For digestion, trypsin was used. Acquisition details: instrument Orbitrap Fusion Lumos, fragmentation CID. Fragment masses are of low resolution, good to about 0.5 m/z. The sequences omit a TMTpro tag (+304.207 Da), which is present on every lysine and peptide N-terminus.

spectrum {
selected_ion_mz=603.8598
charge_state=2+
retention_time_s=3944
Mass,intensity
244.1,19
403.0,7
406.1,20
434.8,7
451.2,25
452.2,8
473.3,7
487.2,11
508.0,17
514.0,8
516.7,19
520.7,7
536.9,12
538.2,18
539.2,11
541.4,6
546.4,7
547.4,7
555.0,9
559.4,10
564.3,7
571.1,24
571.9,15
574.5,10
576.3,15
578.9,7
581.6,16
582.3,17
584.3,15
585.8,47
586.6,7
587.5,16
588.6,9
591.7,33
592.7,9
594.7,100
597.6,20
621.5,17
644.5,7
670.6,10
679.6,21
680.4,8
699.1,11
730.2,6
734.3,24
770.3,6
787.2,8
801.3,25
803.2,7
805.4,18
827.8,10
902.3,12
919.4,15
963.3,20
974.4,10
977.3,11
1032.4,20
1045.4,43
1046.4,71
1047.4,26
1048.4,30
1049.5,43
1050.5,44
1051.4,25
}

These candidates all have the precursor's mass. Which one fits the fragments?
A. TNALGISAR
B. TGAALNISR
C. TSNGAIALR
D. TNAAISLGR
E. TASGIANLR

The peptide is TASGIANLR (E). Count the b and y ions that match: 5 for A, 3 for B, 4 for C, 5 for D and 11 for E.

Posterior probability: 99%
Ion assignments:
* 473.3 = y4
* 730.2 = y7
* 801.3 = y8
* 406.1 = b1
* 564.3 = b3
* 734.3 = b5
* 805.4 = b6
* 919.4 = b7
* 1032.4 = b8
* 546.4 = b3-H2O
* 787.2 = b6-H2O
* 902.3 = b7-NH3
* 594.7 = parent-H2O(2+)